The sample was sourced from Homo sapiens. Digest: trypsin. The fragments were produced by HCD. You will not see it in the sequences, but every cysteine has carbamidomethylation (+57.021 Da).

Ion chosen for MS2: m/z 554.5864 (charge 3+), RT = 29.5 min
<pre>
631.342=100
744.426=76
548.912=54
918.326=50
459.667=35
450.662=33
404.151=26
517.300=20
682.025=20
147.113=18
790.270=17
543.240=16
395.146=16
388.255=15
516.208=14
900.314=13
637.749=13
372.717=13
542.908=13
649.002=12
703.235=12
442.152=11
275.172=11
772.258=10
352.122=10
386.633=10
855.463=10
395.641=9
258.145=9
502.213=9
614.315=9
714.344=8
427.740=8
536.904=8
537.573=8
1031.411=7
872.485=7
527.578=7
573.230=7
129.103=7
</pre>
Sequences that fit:
1) SM(+15.99)EHDSSQLNELQK (confidence 0.99)
PTMs: oxidation on M2; Matched intensity: 81%; Bonds covered: 9 of 13
Peak labels:
  147.113 y(1)
  275.172 y(2)
  388.255 y(3)
  517.300 y(4)
  631.342 y(5)
  744.426 y(6)
  372.717 y(6)^2+
  872.485 y(7)
  714.344 y(12)^2+
  703.235 b(6)
  352.122 b(6)^2+
  790.270 b(7)
  395.641 b(7)^2+
  918.326 b(8)
  459.667 b(8)^2+
  1031.411 b(9)
  516.208 b(9)^2+
  573.230 b(10)^2+
  637.749 b(11)^2+
  129.103 y(1)-H2O
  258.145 y(2)-NH3
  614.315 y(5)-NH3
  855.463 y(7)-NH3
  427.740 y(7)-H2O^2+
  772.258 b(7)-H2O
  386.633 b(7)-H2O^2+
  900.314 b(8)-H2O
  450.662 b(8)-H2O^2+
  548.912 p-NH3^3+